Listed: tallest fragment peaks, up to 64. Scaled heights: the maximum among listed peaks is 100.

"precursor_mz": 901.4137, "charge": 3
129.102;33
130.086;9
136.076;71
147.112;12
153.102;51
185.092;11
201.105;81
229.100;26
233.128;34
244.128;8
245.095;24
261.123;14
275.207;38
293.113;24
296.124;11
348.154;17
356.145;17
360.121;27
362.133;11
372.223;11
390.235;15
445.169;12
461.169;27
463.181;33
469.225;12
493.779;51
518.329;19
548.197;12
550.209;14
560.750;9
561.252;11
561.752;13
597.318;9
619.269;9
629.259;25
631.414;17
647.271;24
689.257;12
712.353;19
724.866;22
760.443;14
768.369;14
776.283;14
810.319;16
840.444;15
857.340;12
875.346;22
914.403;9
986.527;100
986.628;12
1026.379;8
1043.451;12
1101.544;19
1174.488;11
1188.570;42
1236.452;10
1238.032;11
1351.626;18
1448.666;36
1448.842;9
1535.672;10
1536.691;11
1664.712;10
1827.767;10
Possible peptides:
1. PMPM[+15.9949]DTSVYESPYSDPEELKDKK (65%)
2. PM[+15.9949]PMDTSVYESPYSDPEELKDKK (35%)
Protein: Tyrosine-protein kinase ZAP-70 (ZAP70, P43403)
Taxon: Homo sapiens
Ions assigned (top candidate): y1-H2O at 129.102, y1-NH3 at 130.086, immonium Y at 136.076, y1 at 147.112, a2 at 201.105, b2 at 229.100, y2 at 275.207, internal SPY at 348.154, internal PEE at 356.145, internal PM[+15.9949]D at 360.121, y3-H2O at 372.223, y3 at 390.235, internal PM[+15.9949]DT at 461.169, internal PYSD at 463.181, y8++ at 493.779, y4 at 518.329, y5 at 631.414, internal PM[+15.9949]DTSV at 647.271, b6 at 689.257, internal PEELKD at 712.353, y12++ at 724.866

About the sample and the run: The analysed material came from Homo sapiens. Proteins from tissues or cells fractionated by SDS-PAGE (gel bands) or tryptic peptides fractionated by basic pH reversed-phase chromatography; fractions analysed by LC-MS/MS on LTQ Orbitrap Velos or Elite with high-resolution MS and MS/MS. Conditions of this sample: clinical group: histologically normal; time: adult; material: CD8+ T cells; extract: basic reversed-phase peptide fractionation; method: basic reversed-phase fractionation, LTQ Orbitrap Elite; fraction: 06. Digestion protease: trypsin. The method of fragmentation was HCD.